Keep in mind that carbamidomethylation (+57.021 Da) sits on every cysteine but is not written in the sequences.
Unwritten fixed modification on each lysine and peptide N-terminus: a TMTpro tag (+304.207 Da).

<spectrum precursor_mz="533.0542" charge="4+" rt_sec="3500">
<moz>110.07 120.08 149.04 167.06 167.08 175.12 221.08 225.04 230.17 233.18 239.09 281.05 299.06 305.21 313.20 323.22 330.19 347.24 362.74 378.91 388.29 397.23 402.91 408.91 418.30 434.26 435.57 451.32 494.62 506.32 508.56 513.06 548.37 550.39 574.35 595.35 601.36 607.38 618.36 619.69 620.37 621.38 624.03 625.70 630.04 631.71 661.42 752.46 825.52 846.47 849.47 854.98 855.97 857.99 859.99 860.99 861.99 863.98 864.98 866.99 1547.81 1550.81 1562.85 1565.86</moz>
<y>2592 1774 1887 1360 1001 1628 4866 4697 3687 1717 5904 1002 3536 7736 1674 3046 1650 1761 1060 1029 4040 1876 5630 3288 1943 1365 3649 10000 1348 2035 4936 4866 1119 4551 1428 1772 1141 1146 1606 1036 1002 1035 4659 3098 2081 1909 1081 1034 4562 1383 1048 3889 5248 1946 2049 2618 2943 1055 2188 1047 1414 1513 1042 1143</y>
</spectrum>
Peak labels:
y1 451.32
y2 550.39
y4 825.52
b1 434.26
b5 3+ 435.57
y3-NH3 661.42
b3-H3PO4 2+ 330.19
precursor-H3PO4 4+ 508.56
imm(F) 120.08
tag ion 305.21
Rank 1: ERS[Phospho]KDFQVK
ID confidence: almost certain
Other possibilities: none
Mods: phosphorylation on S3
Mass error: +0.6 ppm
Intensity explained: 25%
Species: Homo sapiens
Precursor neutral mass: 2128.188 Da

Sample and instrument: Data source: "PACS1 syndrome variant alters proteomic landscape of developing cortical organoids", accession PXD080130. The sample material stems from Homo sapiens. The sample: material: cortical organoids. The digest was prepared with trypsin. Mass spectrometer: Orbitrap Fusion Lumos. Fragmentation method: HCD.